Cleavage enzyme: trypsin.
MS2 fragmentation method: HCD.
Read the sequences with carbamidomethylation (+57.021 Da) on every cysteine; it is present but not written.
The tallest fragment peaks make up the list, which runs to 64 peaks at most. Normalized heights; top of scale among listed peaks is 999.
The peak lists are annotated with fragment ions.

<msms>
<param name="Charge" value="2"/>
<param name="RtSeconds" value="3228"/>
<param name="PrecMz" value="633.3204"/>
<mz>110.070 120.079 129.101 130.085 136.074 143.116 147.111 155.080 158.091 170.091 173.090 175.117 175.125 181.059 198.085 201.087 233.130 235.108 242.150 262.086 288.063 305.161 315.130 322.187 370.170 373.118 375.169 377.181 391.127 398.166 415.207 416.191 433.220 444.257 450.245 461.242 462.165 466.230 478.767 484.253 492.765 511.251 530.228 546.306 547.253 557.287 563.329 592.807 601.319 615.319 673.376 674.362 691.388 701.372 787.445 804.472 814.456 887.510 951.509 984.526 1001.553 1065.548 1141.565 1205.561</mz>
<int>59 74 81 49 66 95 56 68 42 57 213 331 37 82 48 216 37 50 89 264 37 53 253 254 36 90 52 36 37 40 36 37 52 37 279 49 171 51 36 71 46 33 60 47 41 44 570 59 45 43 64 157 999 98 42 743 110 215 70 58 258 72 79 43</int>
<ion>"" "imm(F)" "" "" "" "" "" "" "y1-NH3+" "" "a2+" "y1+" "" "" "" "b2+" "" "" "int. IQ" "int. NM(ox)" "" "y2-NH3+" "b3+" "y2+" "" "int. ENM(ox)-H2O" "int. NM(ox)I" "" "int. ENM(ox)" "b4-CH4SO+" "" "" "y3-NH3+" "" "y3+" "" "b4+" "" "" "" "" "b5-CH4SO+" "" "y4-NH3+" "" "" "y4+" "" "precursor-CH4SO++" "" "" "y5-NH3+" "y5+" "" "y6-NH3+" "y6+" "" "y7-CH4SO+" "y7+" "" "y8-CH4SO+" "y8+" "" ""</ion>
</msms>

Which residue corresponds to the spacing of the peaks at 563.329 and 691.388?
Peak-to-peak difference 128.059; matches glutamine (Q), residue mass 128.059.

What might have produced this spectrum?
AENM(ox)IQLQFR [very high]

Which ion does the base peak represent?
The annotation at m/z 691.388 is y5+, which stands for the last 5 residues (QLQFR), charge 1+.

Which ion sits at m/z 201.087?
Ion b2+ is the peak at m/z 201.087: the first 2 residues (AE), charge 1+.

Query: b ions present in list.
b2, b3 and b4.